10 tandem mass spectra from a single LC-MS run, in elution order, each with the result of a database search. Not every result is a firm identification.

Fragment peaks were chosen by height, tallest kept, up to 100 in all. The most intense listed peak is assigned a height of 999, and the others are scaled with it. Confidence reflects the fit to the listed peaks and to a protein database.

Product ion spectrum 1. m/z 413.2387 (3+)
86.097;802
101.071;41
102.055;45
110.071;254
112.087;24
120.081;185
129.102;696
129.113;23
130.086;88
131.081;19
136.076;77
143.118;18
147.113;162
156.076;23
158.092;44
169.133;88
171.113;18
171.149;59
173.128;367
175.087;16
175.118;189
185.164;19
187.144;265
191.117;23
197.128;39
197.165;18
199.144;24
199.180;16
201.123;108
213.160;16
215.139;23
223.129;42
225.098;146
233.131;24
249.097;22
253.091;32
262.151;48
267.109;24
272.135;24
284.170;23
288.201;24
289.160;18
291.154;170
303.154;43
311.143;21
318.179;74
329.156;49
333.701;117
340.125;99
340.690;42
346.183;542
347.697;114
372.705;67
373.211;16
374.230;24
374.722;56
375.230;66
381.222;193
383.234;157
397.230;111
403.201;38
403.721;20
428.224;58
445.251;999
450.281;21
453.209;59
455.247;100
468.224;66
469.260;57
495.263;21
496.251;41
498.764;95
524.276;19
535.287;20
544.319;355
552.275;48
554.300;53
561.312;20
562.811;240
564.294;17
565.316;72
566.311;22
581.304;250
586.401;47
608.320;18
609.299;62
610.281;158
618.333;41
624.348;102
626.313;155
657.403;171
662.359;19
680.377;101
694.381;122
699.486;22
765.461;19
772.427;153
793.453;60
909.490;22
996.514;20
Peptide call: IKSHDLVVGNR
Chance of being right: 99%
Calculated mass: 1236.6939 Da; Mass error: +0.3 ppm; Matched intensity: 55%; From protein: Uncharacterized protein (A0A7M7IVX4); Species: Nasonia vitripennis
Matched peaks: 175.118: y1, 289.160: y2, 346.183: y3, 445.251: y4, 223.129: y4²⁺, 544.319: y5, 657.403: y6, 772.427: y7, 909.490: y8, 455.247: y8²⁺, 996.514: y9, 498.764: y9²⁺, 562.811: y10²⁺, 581.304: b5, 291.154: b5²⁺, 694.381: b6, 347.697: b6²⁺, 793.453: b7, 397.230: b7²⁺, 158.092: y1-NH3, 272.135: y2-NH3, 329.156: y3-NH3, 428.224: y4-NH3, 554.300: y10-NH3²⁺, 765.461: a7, 171.149: int VV-CO, 185.164: int LV-CO, 199.144: int VV, 213.160: int LV, 225.098: int SH, 253.091: int HD, 340.125: int SHD, 453.209: int SHDL, 86.097: immonium L/I, 110.071: immonium H, 112.087: immonium R-NH3, 129.113: immonium R

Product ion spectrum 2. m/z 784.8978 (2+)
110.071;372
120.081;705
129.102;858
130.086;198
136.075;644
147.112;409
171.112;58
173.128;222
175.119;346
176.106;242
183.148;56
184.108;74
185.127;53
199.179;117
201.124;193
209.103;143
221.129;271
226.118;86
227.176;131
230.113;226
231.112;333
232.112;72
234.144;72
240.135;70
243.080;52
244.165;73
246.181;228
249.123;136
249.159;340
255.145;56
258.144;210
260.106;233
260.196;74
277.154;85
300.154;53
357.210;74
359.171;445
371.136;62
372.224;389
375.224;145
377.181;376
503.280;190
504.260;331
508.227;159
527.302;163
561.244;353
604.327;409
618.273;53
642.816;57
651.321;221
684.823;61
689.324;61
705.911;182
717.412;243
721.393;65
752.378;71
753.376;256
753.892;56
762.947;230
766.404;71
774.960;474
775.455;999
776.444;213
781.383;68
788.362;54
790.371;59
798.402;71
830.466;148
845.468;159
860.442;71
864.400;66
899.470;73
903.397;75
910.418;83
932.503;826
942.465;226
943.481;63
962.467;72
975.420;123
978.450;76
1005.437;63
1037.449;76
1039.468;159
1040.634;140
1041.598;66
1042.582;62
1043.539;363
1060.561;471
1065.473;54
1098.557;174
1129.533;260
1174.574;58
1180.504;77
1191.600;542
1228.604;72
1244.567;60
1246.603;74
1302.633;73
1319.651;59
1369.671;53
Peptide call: FTQMQSQLTQEVK at M+1
Chance of being right: 99%
Calculated mass: 1566.7712 Da; Matched intensity: 40%; From protein: Transforming acidic coiled-coil-containing protein C-terminal domain-containing protein (100114802, A0A7M7LSB7); Species: Nasonia vitripennis
Matched peaks: 147.112: y1, 246.181: y2, 375.224: y3, 503.280: y4, 604.327: y5, 717.412: y6, 845.468: y7, 932.503: y8, 1060.561: y9, 1191.600: y10, 1319.651: y11, 249.123: b2, 377.181: b3, 129.102: y1-H2O, 130.086: y1-NH3, 357.210: y3-H2O, 1043.539: y9-NH3, 1174.574: y10-NH3, 1302.633: y11-NH3, 231.112: b2-H2O, 359.171: b3-H2O, 618.273: b5-H2O, 221.129: a2, 120.081: immonium F

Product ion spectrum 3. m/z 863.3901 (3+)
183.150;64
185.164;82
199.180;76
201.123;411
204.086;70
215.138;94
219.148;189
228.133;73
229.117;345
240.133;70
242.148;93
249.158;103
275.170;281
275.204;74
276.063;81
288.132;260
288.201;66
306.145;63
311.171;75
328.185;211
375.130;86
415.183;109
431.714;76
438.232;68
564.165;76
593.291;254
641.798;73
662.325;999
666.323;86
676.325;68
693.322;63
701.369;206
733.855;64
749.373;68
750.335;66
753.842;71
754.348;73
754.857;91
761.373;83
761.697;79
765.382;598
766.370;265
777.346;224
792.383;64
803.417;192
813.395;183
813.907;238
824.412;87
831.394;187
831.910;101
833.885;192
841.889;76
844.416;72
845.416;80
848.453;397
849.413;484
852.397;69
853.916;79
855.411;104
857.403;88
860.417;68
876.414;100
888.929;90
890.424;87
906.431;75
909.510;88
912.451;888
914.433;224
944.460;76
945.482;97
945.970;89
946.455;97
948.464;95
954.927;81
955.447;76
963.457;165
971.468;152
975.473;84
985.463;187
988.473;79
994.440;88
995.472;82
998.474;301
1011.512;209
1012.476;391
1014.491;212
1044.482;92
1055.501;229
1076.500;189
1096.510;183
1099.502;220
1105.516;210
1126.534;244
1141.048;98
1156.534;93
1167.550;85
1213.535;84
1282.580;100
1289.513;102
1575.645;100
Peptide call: GPLHTDEVYSGGSC[+57.0215]DVFTEM[+15.9949]IGAK at M+2
Chance of being right: 90%
Calculated mass: 2585.1414 Da; Matched intensity: 32%; From protein: Cytosolic purine 5'-nucleotidase (100121482, A0A7M7M201); Species: Nasonia vitripennis
Matched peaks: 275.170: y3, 765.382: y7, 912.451: y8, 1011.512: y9, 1126.534: y10, 750.335: b7, 849.413: b8, 1012.476: b9, 1099.502: b10, 1156.534: b11, 1213.535: b12, 1575.645: b15, 201.123: y2-NH3, 848.453: y8-CH4SO, 831.394: b8-H2O, 1282.580: b13-H2O, 641.798: b13-H2O²⁺, 242.148: int IGA, 693.322: int PLHTDE

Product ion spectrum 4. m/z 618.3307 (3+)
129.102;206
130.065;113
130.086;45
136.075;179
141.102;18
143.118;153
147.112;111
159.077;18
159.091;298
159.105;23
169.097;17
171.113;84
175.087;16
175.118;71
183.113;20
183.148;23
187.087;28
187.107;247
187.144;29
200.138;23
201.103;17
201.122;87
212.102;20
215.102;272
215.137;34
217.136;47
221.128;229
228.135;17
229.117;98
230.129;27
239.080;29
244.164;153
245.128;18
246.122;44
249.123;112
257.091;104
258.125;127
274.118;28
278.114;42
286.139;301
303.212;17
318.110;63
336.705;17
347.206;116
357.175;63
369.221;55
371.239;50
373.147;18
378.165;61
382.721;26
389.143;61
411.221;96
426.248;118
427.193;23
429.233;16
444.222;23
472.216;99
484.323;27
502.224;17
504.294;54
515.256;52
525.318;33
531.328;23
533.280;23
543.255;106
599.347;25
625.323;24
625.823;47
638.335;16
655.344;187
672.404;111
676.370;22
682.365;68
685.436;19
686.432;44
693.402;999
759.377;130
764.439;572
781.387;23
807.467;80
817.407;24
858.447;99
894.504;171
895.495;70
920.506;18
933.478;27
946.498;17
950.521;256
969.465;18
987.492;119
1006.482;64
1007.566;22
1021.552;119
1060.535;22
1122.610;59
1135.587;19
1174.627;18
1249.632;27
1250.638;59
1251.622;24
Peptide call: KKNLSSYLN[+0.9840]NSTNLQK
Chance of being right: 15%
Alternatives: KKNLSSYLNN[+0.9840]STNLQK (confidence 10%); EVGSVIC[+57.0215]IERRVNGHK (confidence 10%)
Matched peaks for the leading candidate: 147.112: y1, 129.102: b2²⁺, 371.239: b3, 484.323: b4, 1250.638: b11, 625.823: b11²⁺, 130.086: y1-NH3, 781.387: b14-NH3²⁺, 136.075: immonium Y

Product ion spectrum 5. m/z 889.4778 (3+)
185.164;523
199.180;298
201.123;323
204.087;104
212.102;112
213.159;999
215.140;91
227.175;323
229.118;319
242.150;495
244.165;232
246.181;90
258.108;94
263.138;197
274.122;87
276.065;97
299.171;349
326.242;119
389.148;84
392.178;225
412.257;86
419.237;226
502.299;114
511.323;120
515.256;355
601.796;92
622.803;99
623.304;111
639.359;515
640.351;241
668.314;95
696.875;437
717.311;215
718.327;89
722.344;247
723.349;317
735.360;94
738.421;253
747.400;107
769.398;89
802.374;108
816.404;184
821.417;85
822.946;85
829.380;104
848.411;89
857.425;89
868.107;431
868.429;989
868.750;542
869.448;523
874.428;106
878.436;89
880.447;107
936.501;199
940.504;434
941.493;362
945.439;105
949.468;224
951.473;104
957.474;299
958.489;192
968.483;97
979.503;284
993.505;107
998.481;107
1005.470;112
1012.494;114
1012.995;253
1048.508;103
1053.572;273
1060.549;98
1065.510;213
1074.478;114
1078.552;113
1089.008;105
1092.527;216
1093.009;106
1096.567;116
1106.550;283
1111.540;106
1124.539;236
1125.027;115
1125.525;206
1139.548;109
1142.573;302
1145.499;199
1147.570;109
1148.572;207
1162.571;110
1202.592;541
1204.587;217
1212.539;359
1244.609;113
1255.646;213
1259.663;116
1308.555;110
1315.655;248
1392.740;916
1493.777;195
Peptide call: IVLQGLQGTDFTPNQLAMVHQQVK at M+1
Chance of being right: 99%
Calculated mass: 2664.4058 Da; Matched intensity: 33%
Matched peaks: 246.181: y2, 502.299: y4, 639.359: y5, 738.421: y6, 940.504: y8, 1053.572: y9, 1392.740: y12, 696.875: y12²⁺, 1493.777: y13, 747.400: y13²⁺, 878.436: y15²⁺, 957.474: y17²⁺, 1106.550: y20²⁺, 213.159: b2, 326.242: b3, 511.323: b5, 869.448: y15-H2O²⁺, 1012.494: y18-H2O²⁺, 1012.995: y18-NH3²⁺, 1255.646: b12-H2O, 185.164: a2, 299.171: int LQG, 412.257: int LQGL

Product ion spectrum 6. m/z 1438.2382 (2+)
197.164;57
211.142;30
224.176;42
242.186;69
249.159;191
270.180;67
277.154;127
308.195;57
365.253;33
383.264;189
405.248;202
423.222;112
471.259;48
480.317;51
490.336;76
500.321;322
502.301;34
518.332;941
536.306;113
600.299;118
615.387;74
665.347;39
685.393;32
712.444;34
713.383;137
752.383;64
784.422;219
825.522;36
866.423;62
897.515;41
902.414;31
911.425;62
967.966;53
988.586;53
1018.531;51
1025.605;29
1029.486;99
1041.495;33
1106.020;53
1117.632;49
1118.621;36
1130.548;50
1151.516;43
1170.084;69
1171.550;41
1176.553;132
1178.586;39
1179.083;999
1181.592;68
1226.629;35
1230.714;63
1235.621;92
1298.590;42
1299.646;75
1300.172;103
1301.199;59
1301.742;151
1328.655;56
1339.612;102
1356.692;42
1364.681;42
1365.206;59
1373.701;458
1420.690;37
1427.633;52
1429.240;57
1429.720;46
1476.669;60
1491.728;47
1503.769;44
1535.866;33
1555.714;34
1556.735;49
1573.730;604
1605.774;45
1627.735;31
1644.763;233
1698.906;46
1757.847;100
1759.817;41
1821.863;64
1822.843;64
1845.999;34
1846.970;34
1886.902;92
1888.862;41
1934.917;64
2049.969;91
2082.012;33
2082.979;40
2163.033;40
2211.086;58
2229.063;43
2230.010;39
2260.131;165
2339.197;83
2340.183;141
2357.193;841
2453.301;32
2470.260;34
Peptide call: YIKLPPLYEIAPHYFYNSELFEK at M+1
Chance of being right: 99%
Calculated mass: 2873.4680 Da; Matched intensity: 65%; From protein: Uncharacterized protein (100118565, A0A7M6UW47); Species: Nasonia vitripennis
Matched peaks: 423.222: y3, 536.306: y4, 665.347: y5, 752.383: y6, 866.423: y7, 1029.486: y8, 1176.553: y9, 1339.612: y10, 1476.669: y11, 1573.730: y12, 1644.763: y13, 1757.847: y14, 1886.902: y15, 2049.969: y16, 2163.033: y17, 2260.131: y18, 1130.548: y18²⁺, 1179.083: y19²⁺, 2470.260: y20, 1235.621: y20²⁺, 1299.646: y21²⁺, 277.154: b2, 405.248: b3, 518.332: b4, 615.387: b5, 712.444: b6, 825.522: b7, 988.586: b8, 1117.632: b9, 1230.714: b10, 1301.742: b11, 1535.866: b13, 1698.906: b14, 1845.999: b15, 2339.197: b19, 1170.084: b19²⁺, 1226.629: b20²⁺, 1300.172: b21²⁺, 1364.681: b22²⁺, 1555.714: y12-H2O, 1627.735: y13-NH3, 500.321: b4-H2O, 249.159: a2, 490.336: a4, 1429.240: precursor-NH3²⁺, 211.142: int LP, 242.186: int IK, 308.195: int LPP, 471.259: int PPLY, 600.299: int PPLYE, 713.383: int PPLYEI, 2340.183: b19 isotope

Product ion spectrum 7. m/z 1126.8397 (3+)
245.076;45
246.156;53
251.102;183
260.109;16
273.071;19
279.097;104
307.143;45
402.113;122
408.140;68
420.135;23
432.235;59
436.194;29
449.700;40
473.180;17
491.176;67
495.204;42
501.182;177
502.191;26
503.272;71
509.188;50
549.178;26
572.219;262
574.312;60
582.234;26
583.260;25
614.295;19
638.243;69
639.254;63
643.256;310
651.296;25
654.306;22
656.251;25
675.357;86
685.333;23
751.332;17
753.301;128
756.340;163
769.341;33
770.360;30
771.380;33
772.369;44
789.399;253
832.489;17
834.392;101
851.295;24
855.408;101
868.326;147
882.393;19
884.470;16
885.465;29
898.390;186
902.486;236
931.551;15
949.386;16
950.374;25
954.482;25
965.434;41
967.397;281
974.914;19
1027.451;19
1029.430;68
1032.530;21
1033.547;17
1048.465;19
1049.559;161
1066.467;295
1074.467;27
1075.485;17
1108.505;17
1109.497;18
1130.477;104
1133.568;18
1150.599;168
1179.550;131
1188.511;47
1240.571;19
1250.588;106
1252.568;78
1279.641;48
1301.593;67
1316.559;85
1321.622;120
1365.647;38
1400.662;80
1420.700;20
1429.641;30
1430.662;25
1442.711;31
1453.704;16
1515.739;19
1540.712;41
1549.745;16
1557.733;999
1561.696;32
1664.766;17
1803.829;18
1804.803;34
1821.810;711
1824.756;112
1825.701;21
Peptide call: YIEHAATC[+57.0215]GANIVC[+57.0215]MQELWTMPM[+15.9949]AFC[+57.0215]TR at M+1
Chance of being right: 90%
Calculated mass: 3376.4630 Da; Matched intensity: 13%; From protein: Beta-ureidopropionase (100113520, A0A7M7G525); Species: Nasonia vitripennis
Matched peaks: 436.194: y3, 583.260: y4, 654.306: y5, 898.390: y7, 449.700: y7²⁺, 1029.430: y8, 1130.477: y9, 1316.559: y10, 1429.641: y11, 614.295: b5, 685.333: b6, 1074.467: b10, 1188.511: b11, 1301.593: b12, 651.296: b12²⁺, 1400.662: b13, 974.914: b17²⁺, 834.392: y7-CH4SO, 965.434: y8-CH4SO, 1365.647: y11-CH4SO

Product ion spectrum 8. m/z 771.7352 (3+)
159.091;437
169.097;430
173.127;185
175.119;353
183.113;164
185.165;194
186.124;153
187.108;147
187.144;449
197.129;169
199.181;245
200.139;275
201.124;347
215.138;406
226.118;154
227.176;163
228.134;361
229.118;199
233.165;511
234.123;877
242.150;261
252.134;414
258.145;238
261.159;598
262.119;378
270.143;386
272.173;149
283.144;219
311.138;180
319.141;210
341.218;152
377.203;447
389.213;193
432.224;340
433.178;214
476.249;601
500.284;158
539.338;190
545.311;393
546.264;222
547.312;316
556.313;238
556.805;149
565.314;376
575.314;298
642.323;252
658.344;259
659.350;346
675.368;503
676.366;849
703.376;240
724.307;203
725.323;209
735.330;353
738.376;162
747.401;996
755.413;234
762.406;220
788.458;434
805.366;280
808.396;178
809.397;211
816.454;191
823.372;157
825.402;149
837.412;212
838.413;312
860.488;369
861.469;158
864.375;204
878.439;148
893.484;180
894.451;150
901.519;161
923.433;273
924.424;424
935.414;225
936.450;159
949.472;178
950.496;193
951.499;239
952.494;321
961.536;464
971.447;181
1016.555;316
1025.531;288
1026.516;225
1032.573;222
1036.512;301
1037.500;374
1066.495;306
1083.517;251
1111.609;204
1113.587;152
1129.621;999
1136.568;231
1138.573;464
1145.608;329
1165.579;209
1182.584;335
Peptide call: NFGNIYKNDVEDLLQAVTEK at M+3
Chance of being right: 99%
Calculated mass: 2309.1539 Da; Matched intensity: 25%; From protein: Leucine-rich PPR motif-containing protein, mitochondrial (A0A7M7LV84); Species: Nasonia vitripennis
Matched peaks: 377.203: y3, 547.312: y5, 675.368: y6, 788.458: y7, 901.519: y8, 1016.555: y9, 1145.608: y10, 262.119: b2, 319.141: b3, 433.178: b4, 546.264: b5, 837.412: b7, 1066.495: b9, 1165.579: b10, 258.145: y2-H2O, 658.344: y6-NH3, 809.397: b14-H2O²⁺, 234.123: a2, 659.350: y6-NH3 isotope, 676.366: y6 isotope, 838.413: b7 isotope

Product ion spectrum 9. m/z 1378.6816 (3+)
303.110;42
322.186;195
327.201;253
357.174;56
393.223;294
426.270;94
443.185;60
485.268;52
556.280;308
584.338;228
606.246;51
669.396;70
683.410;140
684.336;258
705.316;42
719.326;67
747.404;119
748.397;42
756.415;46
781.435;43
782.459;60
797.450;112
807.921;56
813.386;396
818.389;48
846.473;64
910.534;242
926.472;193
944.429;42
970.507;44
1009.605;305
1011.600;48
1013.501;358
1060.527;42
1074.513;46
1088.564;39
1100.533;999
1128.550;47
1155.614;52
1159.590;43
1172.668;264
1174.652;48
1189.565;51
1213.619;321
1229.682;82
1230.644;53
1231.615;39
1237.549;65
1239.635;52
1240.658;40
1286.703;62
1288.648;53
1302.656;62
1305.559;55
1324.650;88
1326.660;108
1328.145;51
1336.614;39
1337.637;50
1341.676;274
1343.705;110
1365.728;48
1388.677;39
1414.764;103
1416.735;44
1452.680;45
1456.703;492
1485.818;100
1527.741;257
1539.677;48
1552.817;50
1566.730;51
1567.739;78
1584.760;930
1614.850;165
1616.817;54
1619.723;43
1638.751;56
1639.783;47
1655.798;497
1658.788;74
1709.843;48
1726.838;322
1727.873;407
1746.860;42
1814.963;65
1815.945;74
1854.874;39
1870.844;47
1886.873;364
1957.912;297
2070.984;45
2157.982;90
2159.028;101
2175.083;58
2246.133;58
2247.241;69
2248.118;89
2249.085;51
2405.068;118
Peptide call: NLVVKDQIVYGGGAAEISC[+57.0215]SLAC[+57.0215]AAGADQISSLEQYAFR at M+2
Chance of being right: 99%
Calculated mass: 4131.0041 Da; Matched intensity: 71%; From protein: T-complex protein 1 subunit epsilon (100115898, A0A7M7G6V9); Species: Nasonia vitripennis
Matched peaks: 322.186: y2, 393.223: y3, 556.280: y4, 684.336: y5, 813.386: y6, 926.472: y7, 1013.501: y8, 1100.533: y9, 1213.619: y10, 1341.676: y11, 1456.703: y12, 1527.741: y13, 1584.760: y14, 1655.798: y15, 1726.838: y16, 1886.873: y17, 1957.912: y18, 2070.984: y19, 2405.068: y22, 327.201: b3, 426.270: b4, 669.396: b6, 797.450: b7, 910.534: b8, 1009.605: b9, 1172.668: b10, 1229.682: b11, 1286.703: b12, 1414.764: b14, 1485.818: b15, 1614.850: b16, 807.921: b16²⁺, 1814.963: b18, 2175.083: b21, 2246.133: b22, 1324.650: y11-NH3, 1567.739: y14-NH3, 1638.751: y15-NH3, 303.110: int AC[+57.0215]A, 357.174: int DQI, 485.268: int KDQI

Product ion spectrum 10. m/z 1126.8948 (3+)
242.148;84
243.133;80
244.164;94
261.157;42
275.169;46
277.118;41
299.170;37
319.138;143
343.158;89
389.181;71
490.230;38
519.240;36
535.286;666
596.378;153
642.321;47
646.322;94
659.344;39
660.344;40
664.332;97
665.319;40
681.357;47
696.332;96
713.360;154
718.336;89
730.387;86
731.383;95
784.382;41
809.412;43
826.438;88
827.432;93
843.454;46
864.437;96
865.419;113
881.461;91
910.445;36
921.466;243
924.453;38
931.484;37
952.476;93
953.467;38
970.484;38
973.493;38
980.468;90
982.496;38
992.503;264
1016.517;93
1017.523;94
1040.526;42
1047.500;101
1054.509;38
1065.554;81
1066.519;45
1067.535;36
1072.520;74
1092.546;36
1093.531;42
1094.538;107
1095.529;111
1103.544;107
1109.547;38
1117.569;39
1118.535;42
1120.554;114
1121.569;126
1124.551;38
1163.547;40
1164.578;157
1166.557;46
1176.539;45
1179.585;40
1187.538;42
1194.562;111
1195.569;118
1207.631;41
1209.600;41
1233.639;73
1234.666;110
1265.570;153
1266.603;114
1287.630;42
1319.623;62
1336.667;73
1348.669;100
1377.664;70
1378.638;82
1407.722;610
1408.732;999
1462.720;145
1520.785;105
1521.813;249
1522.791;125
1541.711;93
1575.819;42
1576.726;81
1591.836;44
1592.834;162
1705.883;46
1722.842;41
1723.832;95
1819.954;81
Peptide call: FALQEEFSLEAFEIFLNDLQAGSLEPYQK at M+2
Chance of being right: 99%
Calculated mass: 3375.6551 Da; Matched intensity: 31%; From protein: Protein disulfide-isomerase (A0A7M7G183); Species: Nasonia vitripennis
Matched peaks: 275.169: y2, 535.286: y4, 664.332: y5, 864.437: y7, 921.466: y8, 992.503: y9, 1120.554: y10, 1233.639: y11, 1348.669: y12, 1462.720: y13, 1575.819: y14, 1722.842: y15, 718.336: b6, 865.419: b7, 1194.562: b10, 1541.711: b13, 646.322: y5-H2O, 1103.544: y10-NH3, 1047.500: b9-H2O, 1176.539: b10-H2O, 343.158: int LND, 389.181: int PYQ, 490.230: int FLND, 1195.569: b10 isotope, 1723.832: y15 isotope

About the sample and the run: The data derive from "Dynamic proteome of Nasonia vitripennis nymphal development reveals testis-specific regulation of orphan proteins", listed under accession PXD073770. The analysed material came from Nasonia vitripennis. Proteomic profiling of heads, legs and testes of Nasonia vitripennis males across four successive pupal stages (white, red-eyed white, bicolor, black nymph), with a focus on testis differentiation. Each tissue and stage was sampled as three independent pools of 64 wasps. Cleaved with trypsin. Recorded on Q Exactive HF.